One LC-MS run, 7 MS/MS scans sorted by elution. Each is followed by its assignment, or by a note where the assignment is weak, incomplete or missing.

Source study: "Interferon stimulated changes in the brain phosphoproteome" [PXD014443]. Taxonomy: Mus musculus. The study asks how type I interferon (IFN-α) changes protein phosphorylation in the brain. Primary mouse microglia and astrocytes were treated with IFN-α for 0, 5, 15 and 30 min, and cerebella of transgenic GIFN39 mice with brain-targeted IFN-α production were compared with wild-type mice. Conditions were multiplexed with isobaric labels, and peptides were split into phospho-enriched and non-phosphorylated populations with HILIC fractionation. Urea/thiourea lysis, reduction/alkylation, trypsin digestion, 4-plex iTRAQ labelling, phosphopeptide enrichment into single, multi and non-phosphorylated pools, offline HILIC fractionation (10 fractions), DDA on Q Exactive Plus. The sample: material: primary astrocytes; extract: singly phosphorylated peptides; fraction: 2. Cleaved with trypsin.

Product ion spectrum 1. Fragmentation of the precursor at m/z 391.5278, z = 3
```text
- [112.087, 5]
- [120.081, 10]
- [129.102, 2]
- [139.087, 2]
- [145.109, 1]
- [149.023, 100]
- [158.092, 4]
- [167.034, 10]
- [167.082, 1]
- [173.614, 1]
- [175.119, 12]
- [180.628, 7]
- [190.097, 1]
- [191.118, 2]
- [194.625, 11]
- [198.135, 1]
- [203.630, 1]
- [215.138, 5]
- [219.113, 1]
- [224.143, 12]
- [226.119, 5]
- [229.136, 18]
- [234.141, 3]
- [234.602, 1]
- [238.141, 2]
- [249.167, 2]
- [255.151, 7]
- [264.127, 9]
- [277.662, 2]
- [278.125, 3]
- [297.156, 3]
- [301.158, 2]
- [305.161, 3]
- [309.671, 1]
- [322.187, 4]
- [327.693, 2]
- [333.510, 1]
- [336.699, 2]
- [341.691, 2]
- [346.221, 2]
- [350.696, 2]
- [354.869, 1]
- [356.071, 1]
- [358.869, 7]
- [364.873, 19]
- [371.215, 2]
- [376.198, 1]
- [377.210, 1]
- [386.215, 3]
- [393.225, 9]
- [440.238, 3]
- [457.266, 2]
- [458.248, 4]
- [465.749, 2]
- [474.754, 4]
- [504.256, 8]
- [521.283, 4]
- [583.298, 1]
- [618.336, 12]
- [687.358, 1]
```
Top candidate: (itraq4)-SRS(ph)PQAFR (confidence 98%)
Peak annotations: 112.087 R-NH3 immonium | 120.081 F immonium | 145.109 whole tag | 158.092 y_1-NH3 | 175.119 y_1 | 194.625 b_2 2+ | 229.136 b_3-H3PO4 2+ | 277.662 b_4-H3PO4 2+ | 278.125 b_3 2+ | 297.156 int PQA | 301.158 y_5-NH3 2+ | 305.161 y_2-NH3 | 309.671 y_5 2+ | 322.187 y_2 | 341.691 b_5-H3PO4 2+ | 358.869 precursor-H3PO4 3+ | 371.215 b_2-NH3 | 376.198 y_3-NH3 | 377.210 b_6-H3PO4 2+ | 393.225 y_3 | 457.266 b_3-H3PO4 | 504.256 y_4-NH3 | 521.283 y_4 | 618.336 y_5 | 687.358 y_6-H3PO4

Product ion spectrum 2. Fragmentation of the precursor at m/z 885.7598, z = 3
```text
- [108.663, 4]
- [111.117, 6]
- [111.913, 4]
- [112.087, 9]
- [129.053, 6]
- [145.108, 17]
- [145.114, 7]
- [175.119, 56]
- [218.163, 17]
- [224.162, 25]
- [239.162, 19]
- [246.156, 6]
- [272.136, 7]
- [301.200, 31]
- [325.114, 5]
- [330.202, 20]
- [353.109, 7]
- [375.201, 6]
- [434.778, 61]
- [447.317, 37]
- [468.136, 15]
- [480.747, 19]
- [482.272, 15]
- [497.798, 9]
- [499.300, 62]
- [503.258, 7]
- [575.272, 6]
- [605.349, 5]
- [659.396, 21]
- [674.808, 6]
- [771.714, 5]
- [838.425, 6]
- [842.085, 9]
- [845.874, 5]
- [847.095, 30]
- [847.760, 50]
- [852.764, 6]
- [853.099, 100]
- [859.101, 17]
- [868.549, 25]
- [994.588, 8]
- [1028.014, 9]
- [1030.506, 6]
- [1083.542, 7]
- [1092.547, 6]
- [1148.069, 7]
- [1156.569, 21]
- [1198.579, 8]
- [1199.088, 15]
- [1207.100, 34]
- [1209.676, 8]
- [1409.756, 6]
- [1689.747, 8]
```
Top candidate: (itraq4)-TEQSSGREEAESQGS(ph)PK(itraq4)PLNR (confidence 90%)
Peak annotations: 112.087 R-NH3 immonium | 145.108 whole tag | 175.119 y_1 | 218.163 a_1 | 246.156 b_1 | 272.136 y_2-NH3 | 375.201 b_2 | 434.778 y_6 2+ | 482.272 y_4-NH3 | 497.798 y_8-H3PO4 2+ | 499.300 y_4 | 503.258 b_3 | 605.349 y_10-H3PO4 2+ | 674.808 b_11 2+ | 853.099 precursor-H3PO4 3+ | 868.549 y_6 | 994.588 y_8-H3PO4 | 1028.014 y_18-H3PO4 2+ | 1156.569 y_20-H3PO4 2+ | 1209.676 y_10-H3PO4 | 1409.756 y_12-H3PO4 | 1689.747 b_15-H3PO4

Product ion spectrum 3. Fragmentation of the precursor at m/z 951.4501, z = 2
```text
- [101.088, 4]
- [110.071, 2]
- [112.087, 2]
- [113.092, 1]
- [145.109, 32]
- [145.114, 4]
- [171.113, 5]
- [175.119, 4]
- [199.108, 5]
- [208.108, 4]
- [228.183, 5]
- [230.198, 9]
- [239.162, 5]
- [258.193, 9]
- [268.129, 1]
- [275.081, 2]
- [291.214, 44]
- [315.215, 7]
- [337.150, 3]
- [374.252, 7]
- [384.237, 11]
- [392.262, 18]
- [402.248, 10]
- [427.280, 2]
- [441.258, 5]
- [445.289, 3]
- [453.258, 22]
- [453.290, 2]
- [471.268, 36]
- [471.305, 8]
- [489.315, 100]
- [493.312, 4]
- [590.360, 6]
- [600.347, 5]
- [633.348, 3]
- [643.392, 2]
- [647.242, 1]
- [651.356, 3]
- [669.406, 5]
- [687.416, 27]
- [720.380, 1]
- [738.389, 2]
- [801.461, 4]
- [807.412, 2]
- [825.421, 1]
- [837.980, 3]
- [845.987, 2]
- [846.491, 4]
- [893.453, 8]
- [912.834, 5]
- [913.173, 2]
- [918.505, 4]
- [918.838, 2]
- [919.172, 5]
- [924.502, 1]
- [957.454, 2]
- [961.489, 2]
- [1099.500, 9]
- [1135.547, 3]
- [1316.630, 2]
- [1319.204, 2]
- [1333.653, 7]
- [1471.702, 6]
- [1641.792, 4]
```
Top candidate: (itraq4)-LGSS(ph)PTSSC(cam)NPTPTK(itraq4) (confidence 98%)
Peak annotations: 145.109 whole tag | 171.113 int PT-CO | 199.108 int PT | 230.198 a_1 | 258.193 b_1 | 275.081 int C(cam)N | 291.214 y_1 | 315.215 b_2 | 374.252 a_3 | 384.237 b_3-H2O | 392.262 y_2 | 402.248 b_3 | 471.268 b_4-H3PO4 | 471.305 y_3-H2O | 489.315 y_3 | 590.360 y_4 | 647.242 int PTSSC(cam)N | 669.406 y_5-H2O | 687.416 y_5 | 801.461 y_6 | 961.489 y_7 | 1135.547 y_9 | 1316.630 y_11-NH3 | 1333.653 y_11

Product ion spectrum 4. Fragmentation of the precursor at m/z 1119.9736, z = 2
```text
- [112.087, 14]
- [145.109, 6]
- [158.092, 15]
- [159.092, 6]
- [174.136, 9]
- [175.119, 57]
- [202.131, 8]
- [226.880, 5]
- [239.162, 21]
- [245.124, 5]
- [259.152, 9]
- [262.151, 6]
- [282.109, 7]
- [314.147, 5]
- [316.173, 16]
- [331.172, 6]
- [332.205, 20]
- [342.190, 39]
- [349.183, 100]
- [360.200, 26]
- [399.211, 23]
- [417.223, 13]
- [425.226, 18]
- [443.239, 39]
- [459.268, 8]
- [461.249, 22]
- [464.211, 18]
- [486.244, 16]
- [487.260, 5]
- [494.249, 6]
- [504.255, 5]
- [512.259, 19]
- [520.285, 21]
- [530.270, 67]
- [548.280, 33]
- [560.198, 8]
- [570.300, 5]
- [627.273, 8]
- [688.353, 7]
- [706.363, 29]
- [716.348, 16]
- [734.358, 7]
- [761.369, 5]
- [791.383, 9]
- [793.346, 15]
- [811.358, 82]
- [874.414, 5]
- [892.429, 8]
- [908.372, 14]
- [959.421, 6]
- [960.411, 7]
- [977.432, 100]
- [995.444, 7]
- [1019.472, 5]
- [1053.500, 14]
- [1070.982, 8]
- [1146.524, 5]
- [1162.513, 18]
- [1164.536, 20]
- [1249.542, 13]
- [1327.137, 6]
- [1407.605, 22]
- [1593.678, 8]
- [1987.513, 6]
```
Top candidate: (itraq4)-GGTTSWGTSGQPS(ph)PSYDSSR (confidence 98%)
Peak annotations: 112.087 R-NH3 immonium | 145.109 whole tag | 158.092 y_1-NH3 | 159.092 W immonium | 174.136 a_1 | 175.119 y_1 | 202.131 b_1 | 245.124 y_2-NH3 | 259.152 b_2 | 262.151 y_2 | 331.172 y_3-H2O | 332.205 a_3 | 342.190 b_3-H2O | 349.183 y_3 | 360.200 b_3 | 443.239 b_4-H2O | 461.249 b_4 | 464.211 y_4 | 520.285 a_5 | 530.270 b_5-H2O | 548.280 b_5 | 627.273 y_5 | 706.363 a_6 | 716.348 b_6-H2O | 734.358 b_6 | 791.383 b_7 | 793.346 y_7-H2O | 811.358 y_7 | 874.414 b_8-H2O | 892.429 b_8 | 977.432 y_9-H3PO4 | 1070.982 precursor-H3PO4 2+ | 1146.524 b_11-H2O | 1162.513 y_11-H3PO4 | 1164.536 b_11 | 1249.542 y_12-H3PO4 | 1407.605 y_14-H3PO4

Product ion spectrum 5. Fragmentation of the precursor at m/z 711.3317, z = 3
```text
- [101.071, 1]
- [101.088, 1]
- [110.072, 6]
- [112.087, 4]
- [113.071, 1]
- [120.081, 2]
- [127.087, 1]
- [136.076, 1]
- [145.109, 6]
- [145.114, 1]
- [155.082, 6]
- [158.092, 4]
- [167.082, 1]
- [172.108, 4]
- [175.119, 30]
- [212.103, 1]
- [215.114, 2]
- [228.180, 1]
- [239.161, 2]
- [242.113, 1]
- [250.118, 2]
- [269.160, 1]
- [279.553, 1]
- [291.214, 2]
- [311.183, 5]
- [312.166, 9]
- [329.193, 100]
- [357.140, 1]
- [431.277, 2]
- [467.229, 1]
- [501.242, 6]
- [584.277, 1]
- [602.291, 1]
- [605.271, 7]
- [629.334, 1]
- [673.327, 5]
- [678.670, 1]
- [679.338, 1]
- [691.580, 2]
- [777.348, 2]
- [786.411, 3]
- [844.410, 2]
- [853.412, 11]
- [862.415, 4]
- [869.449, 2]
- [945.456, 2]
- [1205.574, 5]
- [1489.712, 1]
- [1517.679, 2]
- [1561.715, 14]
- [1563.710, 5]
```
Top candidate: (itraq4)-PGSDTALTVDRTYS(ph)DPGR (confidence 50%); or (itraq4)-PGSDTALTVDRT(ph)YSDPGR (confidence 40%)
The doubt is over which residue is modified.
Peak annotations, taking the likeliest candidate: 112.087 R-NH3 immonium | 127.087 int PG-CO | 136.076 Y immonium | 145.109 whole tag | 155.082 int PG | 158.092 y_1-NH3 | 175.119 y_1 | 215.114 y_2-NH3 | 311.183 y_3-H2O | 312.166 y_3-NH3 | 329.193 y_3 | 467.229 y_8-H3PO4 2+ | 501.242 b_4 | 584.277 b_5-H2O | 602.291 b_5 | 629.334 b_11 2+ | 673.327 b_6 | 678.670 precursor-H3PO4 3+ | 777.348 y_7-H3PO4 | 786.411 b_7 | 853.412 b_15-H3PO4 2+ | 869.449 b_8-H2O

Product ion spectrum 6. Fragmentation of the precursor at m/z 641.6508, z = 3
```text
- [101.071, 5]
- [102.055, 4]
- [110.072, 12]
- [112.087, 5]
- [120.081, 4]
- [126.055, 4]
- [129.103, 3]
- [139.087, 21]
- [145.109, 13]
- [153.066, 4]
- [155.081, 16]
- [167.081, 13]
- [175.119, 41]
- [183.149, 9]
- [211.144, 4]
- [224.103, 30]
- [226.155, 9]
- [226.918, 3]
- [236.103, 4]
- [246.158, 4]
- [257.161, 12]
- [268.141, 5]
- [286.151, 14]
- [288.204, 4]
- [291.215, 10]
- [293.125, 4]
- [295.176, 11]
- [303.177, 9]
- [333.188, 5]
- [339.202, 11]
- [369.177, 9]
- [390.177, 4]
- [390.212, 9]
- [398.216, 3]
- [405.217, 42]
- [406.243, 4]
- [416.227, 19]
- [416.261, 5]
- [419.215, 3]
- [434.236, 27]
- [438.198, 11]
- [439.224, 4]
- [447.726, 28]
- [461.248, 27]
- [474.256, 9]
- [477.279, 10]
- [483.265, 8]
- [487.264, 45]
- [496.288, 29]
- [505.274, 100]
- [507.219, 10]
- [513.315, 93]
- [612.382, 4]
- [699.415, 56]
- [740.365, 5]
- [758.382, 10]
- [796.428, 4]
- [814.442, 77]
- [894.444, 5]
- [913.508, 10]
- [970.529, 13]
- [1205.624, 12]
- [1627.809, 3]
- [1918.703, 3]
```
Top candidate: (itraq4)-TSTAPSS(ph)PGVDSVPLQR (confidence 70%); or (itraq4)-TSTAPS(ph)SPGVDSVPLQR (confidence 30%)
The doubt is over which residue is modified.
Peak annotations, taking the likeliest candidate: 101.071 Q immonium | 112.087 R-NH3 immonium | 145.109 whole tag | 155.081 int PG | 175.119 y_1 | 183.149 int PL-CO | 211.144 int PL | 246.158 b_1 | 257.161 y_4 2+ | 286.151 y_2-NH3 | 303.177 y_2 | 333.188 b_2 | 339.202 int PLQ | 369.177 int PGVD | 406.243 a_3 | 416.227 b_3-H2O | 416.261 y_3 | 434.236 b_3 | 477.279 a_4 | 487.264 b_4-H2O | 496.288 y_4-NH3 | 505.274 b_4 | 513.315 y_4 | 612.382 y_5 | 699.415 y_6 | 758.382 b_7-H3PO4 | 796.428 y_7-H2O | 814.442 y_7 | 913.508 y_8 | 970.529 y_9

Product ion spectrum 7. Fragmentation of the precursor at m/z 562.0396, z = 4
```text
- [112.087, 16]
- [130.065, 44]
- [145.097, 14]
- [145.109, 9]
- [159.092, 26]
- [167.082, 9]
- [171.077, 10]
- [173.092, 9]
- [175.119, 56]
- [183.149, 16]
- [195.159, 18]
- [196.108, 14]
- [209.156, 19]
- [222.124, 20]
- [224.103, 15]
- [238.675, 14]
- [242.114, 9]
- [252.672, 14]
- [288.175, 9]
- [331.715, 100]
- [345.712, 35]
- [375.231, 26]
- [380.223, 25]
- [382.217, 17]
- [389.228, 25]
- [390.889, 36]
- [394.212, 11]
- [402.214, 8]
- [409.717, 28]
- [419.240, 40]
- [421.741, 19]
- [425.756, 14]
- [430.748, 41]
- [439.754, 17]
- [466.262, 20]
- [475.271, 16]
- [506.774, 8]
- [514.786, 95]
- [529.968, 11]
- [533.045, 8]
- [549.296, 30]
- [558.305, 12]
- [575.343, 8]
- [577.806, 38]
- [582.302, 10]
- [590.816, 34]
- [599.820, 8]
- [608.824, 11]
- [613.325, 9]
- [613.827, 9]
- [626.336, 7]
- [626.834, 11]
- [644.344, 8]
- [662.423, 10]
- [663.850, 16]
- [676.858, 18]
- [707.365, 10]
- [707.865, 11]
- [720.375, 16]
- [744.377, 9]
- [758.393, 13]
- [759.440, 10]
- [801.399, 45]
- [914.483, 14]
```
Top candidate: (itraq4)-K(itraq4)SWSTATS(ph)PLGGERPFR (confidence 80%); or (itraq4)-K(itraq4)SWST(ph)ATSPLGGERPFR (confidence 5%); or (itraq4)-K(itraq4)SWS(ph)TATSPLGGERPFR (confidence 5%)
The doubt is over which residue is modified.
Peak annotations, taking the likeliest candidate: 112.087 R-NH3 immonium | 145.097 int TA-CO | 145.109 whole tag | 159.092 W immonium | 173.092 int TA | 175.119 y_1 | 209.156 b_1 2+ | 252.672 b_2 2+ | 288.175 y_4 2+ | 345.712 b_3 2+ | 380.223 b_4-H2O 2+ | 389.228 b_4 2+ | 402.214 y_3-NH3 | 409.717 y_7 2+ | 419.240 y_3 | 430.748 b_5-H2O 2+ | 439.754 b_5 2+ | 466.262 y_8 2+ | 475.271 b_6 2+ | 514.786 y_9 2+ | 549.296 y_10-H3PO4 2+ | 575.343 y_4 | 599.820 y_11-H3PO4 2+ | 662.423 a_3 | 744.377 y_6-NH3 | 759.440 b_4-H2O | 801.399 y_7-NH3 | 914.483 y_8-NH3